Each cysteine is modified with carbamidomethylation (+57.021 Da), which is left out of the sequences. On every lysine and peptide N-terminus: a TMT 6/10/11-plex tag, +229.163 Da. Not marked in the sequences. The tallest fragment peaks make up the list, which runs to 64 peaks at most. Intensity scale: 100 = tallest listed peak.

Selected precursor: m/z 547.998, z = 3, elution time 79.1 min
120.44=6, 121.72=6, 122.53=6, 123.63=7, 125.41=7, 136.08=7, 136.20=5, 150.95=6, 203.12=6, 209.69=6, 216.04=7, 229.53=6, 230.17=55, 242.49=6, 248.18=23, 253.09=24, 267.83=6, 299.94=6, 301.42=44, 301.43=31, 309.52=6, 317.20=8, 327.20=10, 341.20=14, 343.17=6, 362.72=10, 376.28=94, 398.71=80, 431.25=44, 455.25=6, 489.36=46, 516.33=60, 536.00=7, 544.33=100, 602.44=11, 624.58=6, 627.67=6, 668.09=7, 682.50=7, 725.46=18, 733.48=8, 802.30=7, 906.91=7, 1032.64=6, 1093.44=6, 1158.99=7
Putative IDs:
  SNLHDIMLLK | 99%
From protein: Mast cell protease 4 (Mcpt4, P21812); Position in protein: 105-114; Measured neutral mass: 1640.972 Da; Termini: one end was not made by the enzyme
Fragment annotation: cleaved tag 230.17, internal-HD 253.09, b1 317.20, b4^2 341.20, y1 376.28, b5^2 398.71, b2 431.25, b6^2 455.25, y2 489.36, a3 516.33, b3 544.33, y3 602.44, y4 733.48

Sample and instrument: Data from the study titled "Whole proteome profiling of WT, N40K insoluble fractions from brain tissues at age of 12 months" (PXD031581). Sampled organism(s): Mus musculus. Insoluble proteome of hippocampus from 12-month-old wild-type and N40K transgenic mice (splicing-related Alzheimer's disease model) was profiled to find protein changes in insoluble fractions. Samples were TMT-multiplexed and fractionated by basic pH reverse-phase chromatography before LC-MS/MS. Protease used: trypsin. The spectra come from Q Exactive HF, and fragmentation was by HCD.